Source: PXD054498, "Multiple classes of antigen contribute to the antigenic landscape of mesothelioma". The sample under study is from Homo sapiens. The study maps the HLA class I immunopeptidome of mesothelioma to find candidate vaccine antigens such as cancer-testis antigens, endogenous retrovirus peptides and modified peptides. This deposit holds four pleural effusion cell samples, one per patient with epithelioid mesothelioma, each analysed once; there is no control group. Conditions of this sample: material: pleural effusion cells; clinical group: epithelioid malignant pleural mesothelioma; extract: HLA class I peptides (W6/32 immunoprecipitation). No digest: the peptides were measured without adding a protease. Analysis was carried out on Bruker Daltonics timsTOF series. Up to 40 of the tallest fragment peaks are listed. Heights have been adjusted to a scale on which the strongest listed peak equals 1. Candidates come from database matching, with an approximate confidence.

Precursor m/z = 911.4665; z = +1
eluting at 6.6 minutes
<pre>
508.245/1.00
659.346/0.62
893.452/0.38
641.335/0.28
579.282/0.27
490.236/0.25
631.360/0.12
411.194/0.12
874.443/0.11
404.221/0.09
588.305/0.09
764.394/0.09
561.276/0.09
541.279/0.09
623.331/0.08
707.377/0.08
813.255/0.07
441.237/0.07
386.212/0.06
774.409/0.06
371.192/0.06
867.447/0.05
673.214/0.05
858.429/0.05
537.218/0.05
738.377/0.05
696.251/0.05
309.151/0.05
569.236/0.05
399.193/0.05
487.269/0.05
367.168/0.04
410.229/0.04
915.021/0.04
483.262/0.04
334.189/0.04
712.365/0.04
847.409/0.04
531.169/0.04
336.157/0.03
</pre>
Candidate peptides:
- FGKAPGTPH (confident)
Formula: C42H62N12O11
Calculated mass: 910.4661 Da
Precursor mass error: -7.5 ppm
Backbone bonds with an ion: 6 of 8
Species: Homo sapiens
Neutral mass: 910.459 Da
Residues whose order the peaks leave open: G6-T7, P8-H9
Peaks accounted for:
<pre>
508.245/1.00 "y5"
659.346/0.62 "b7"
893.452/0.38 "precursor-H2O"
641.335/0.28 "b7-H2O"
579.282/0.27 "y6"
490.236/0.25 "y5-H2O"
631.360/0.12 "?"
411.194/0.12 "y4"
874.443/0.11 "?"
404.221/0.09 "b4"
588.305/0.09 "?"
764.394/0.09 "y8"
561.276/0.09 "y6-H2O"
541.279/0.09 "b6-NH3"
623.331/0.08 "?"
707.377/0.08 "y7"
813.255/0.07 "?"
441.237/0.07 "?"
386.212/0.06 "b4-H2O"
774.409/0.06 "?"
371.192/0.06 "?"
867.447/0.05 "?"
673.214/0.05 "?"
858.429/0.05 "?"
537.218/0.05 "?"
738.377/0.05 "b8-H2O"
696.251/0.05 "?"
309.151/0.05 "?"
569.236/0.05 "?"
399.193/0.05 "?"
487.269/0.05 "?"
367.168/0.04 "?"
410.229/0.04 "?"
915.021/0.04 "?"
483.262/0.04 "b5-H2O"
334.189/0.04 "?"
712.365/0.04 "?"
847.409/0.04 "?"
531.169/0.04 "?"
336.157/0.03 "y3-H2O"
</pre>